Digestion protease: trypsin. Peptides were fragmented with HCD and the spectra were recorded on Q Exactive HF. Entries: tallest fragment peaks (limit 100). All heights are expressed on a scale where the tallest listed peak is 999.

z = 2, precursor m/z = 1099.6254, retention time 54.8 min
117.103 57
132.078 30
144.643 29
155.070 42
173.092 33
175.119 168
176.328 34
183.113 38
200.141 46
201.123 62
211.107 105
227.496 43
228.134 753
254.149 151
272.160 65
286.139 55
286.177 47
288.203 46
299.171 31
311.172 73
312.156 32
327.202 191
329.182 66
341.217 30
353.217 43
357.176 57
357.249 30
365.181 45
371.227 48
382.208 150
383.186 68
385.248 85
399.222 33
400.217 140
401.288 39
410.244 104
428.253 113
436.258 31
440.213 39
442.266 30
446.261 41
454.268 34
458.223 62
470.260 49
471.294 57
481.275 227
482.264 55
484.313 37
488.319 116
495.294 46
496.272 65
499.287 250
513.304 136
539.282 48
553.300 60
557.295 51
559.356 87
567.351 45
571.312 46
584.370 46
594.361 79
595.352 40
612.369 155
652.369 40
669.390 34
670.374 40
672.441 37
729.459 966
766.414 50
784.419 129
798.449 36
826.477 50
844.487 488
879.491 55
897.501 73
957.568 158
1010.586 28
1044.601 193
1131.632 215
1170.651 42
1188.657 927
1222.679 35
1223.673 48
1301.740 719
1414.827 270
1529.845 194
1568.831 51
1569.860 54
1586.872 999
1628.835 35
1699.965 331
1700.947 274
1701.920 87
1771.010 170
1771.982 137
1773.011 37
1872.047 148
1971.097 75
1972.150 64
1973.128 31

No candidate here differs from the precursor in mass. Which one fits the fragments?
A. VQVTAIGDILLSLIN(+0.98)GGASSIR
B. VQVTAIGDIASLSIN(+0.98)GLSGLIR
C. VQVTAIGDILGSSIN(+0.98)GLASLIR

Answer C: VQVTAIGDILGSSIN(+0.98)GLASLIR. Count the b and y ions that match: 20 for A, 19 for B and 29 for C.

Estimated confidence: 99%
Interpreted peaks: 175.119 [y1], 288.203 [y2], 401.288 [y3], 488.319 [y4], 559.356 [y5], 672.441 [y6], 729.459 [y7], 844.487 [y8], 957.568 [y9], 1044.601 [y10], 1131.632 [y11], 1188.657 [y12], 1301.740 [y13], 1414.827 [y14], 1529.845 [y15], 1586.872 [y16], 1699.965 [y17], 1771.010 [y18], 1872.047 [y19], 1971.097 [y20], 228.134 [b2], 327.202 [b3], 428.253 [b4], 499.287 [b5], 612.369 [b6], 669.390 [b7], 784.419 [b8], 897.501 [b9], 1010.586 [b10], 471.294 [y4-17], 826.477 [y8-18], 1170.651 [y12-18], 1569.860 [y16-17], 211.107 [b2-17], 410.244 [b4-18], 481.275 [b5-18], 482.264 [b5-17], 594.361 [b6-18], 595.352 [b6-17], 652.369 [b7-17], 766.414 [b8-18], 879.491 [b9-18], 1223.673 [b13-18], 200.141 [a2], 173.092 [TA internal], 183.113 [VT-18 internal], 201.123 [VT internal], 254.149 [VTA-18 internal], 272.160 [VTA internal], 286.139 [IGD internal], 286.177 [TAI internal], 311.172 [QVT-18 internal], 329.182 [QVT internal], 357.176 [AIGD internal], 371.227 [ILGS internal], 399.222 [IGDI internal], 400.217 [QVTA internal]